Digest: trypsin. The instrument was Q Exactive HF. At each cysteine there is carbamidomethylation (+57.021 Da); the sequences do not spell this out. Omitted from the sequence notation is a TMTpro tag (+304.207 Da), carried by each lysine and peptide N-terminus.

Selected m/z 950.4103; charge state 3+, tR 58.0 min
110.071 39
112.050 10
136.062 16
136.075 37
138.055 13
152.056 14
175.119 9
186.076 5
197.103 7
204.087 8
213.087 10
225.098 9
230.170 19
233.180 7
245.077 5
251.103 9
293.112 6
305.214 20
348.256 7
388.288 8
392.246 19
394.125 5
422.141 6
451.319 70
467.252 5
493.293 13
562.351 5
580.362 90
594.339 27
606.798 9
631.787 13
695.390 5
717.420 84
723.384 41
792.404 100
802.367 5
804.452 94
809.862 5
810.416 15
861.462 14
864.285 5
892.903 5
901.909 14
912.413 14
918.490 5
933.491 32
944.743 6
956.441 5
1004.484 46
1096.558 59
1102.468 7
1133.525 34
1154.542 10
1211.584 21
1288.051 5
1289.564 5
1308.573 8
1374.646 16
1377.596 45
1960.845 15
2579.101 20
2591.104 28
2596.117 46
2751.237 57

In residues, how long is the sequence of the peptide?
18 residues long.

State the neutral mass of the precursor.
2848.209 Da, obtained as 3 × (m/z − 1.00728).

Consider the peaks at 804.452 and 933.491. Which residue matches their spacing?
The spacing comes out at 129.039. That corresponds to glutamate (E), residue mass 129.043.

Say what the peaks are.
- y1, 451.319
- y2, 580.362
- y3, 717.420
- y4, 804.452
- y5, 933.491
- y5(2+), 467.252
- y6, 1096.558
- y7, 1211.584
- y8, 1374.646
- y10(2+), 809.862
- b1, 392.246
- b2, 493.293
- b3, 594.339
- b4, 723.384
- b7, 1102.468
- y2-H2O, 562.351
- b5-H3PO4, 792.404
- b7-H3PO4, 1004.484
- b8-H3PO4, 1133.525
- b10-H3PO4, 1377.596
- a4, 695.390
- parent-NH3(3+), 944.743
- internal SH-CO, 197.103
- internal PD, 213.087
- internal SH, 225.098
- internal DE, 245.077
- internal YE, 293.112
- internal DYD, 394.125
- Imm-H, 110.071
- Imm-Y, 136.075
- intact tag, 305.214

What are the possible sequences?
STTES(+79.97)PDEEDYDYESHEK
Chance of being right: 99%

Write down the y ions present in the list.
y1, y2, y3, y4, y5, y6, y7, y8 and y10.

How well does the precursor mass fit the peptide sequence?
-0.2 ppm, based on a calculated m/z of 950.4105.

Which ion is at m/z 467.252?
m/z 467.252 is labelled y5(2+), which refers to the last 5 residues (ESHEK), charge 2+.